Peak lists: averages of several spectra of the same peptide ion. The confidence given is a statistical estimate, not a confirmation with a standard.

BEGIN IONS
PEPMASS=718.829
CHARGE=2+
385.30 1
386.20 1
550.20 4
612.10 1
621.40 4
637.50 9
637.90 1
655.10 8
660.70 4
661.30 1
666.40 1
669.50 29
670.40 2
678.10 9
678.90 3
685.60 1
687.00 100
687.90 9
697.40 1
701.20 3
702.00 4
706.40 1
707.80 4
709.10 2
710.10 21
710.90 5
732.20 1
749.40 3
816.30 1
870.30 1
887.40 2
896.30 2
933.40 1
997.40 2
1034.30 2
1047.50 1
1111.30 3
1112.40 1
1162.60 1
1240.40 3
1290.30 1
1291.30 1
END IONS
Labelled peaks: 550.20 y4; 621.40 y5 +A; 749.40 y6 +Q; 896.30 y7 +M[Oxidation]; 997.40 y8 +T; 1111.30 y9 +N; 1240.40 y10 +E; 669.50 y11++ +P; 887.40 b8; 710.10 p-H2O++; 1112.40 y9 iso1
Peptide: VPENTM[Oxidation]QAM[Oxidation]QQK
Confidence: 99%
Mods: oxidation on M6 and oxidation on M9 | Chemical formula: C57H97N17O22S2 | Matched intensity: 29% | Backbone bonds with an ion: 8 of 11 | Organism: Rattus norvegicus | Order not fixed by the main ion series: M9-K12

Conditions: Sample species: Rattus norvegicus. MS2 fragmentation method: CID. Fragment tolerance: 0.5 m/z.